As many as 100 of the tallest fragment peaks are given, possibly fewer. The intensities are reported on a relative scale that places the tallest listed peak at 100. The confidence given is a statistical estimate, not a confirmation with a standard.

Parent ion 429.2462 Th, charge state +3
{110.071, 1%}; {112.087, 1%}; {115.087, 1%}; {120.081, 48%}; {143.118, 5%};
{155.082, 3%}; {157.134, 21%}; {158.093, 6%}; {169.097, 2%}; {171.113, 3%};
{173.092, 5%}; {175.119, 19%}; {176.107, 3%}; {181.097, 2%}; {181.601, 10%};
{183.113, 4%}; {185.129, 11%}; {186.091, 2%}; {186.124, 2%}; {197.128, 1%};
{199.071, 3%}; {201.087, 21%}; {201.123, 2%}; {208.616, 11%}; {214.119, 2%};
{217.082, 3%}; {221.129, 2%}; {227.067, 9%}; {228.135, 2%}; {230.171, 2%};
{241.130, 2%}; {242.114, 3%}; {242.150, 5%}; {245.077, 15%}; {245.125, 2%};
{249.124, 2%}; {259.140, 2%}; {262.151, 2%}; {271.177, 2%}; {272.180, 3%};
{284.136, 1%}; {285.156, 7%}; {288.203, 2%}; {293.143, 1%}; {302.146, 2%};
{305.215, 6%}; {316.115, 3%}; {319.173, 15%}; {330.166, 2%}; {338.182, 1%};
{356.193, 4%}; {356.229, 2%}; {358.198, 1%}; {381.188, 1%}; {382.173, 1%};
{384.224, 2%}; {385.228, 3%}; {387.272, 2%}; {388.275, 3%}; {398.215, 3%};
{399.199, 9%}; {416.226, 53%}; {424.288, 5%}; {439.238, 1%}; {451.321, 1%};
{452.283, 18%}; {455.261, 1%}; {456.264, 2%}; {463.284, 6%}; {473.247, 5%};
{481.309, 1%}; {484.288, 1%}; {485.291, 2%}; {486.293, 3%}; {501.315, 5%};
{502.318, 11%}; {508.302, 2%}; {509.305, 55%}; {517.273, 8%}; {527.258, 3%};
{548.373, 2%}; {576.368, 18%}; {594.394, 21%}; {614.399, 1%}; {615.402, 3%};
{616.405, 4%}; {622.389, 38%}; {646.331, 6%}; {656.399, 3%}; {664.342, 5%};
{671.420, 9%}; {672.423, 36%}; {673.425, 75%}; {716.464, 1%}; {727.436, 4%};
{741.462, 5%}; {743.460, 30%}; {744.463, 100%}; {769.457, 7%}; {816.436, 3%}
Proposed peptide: [TMTpro]-FGLFTPGSR, 0.99
Modified residues: a TMTpro tag on the N-terminus
Error: +1.3 ppm
Matched intensity: 41%
From protein: Oxygen-dependent coproporphyrinogen-III oxidase, mitochondrial (Cpox, P36552)
Observed mass: 1284.717 Da
Stretches of unproven order: none
Peak identities: imm. R-NH3 at 112.09, imm. F at 120.08, y1-NH3 at 158.09, y1 at 175.12, y4++ at 208.62, int. PGS at 242.11, y2-NH3 at 245.13, y5++ at 259.14, y2 at 262.15, y3-NH3 at 302.15, tag ion at 305.22, y3 at 319.17, y4-H2O at 398.22, y4-NH3 at 399.20, y4 at 416.23, a1 at 424.29, b1 at 452.28, a2 at 481.31, b2 at 509.31, y5 at 517.27, a3 at 594.39, b3 at 622.39, y6-H2O at 646.33, y6 at 664.34, a4 at 741.46, b4 at 769.46, y8-H2O at 816.44

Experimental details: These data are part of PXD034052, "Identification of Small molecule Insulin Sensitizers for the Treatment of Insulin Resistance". The sample derives from Mus musculus. Reduction, alkylation, SP3 cleanup, trypsin/Lys-C digestion, TMTpro-16plex labelling, pooling, basic pH reverse-phase fractionation (24 fractions, 12 analysed), stage-tip desalting, LC-MS/MS on Orbitrap Eclipse. The sample: multiplex: pooled TMTpro-16plex channels of mixed experimental conditions. Digestion was done with trypsin. Instrument = Orbitrap Eclipse; fragmentation = HCD.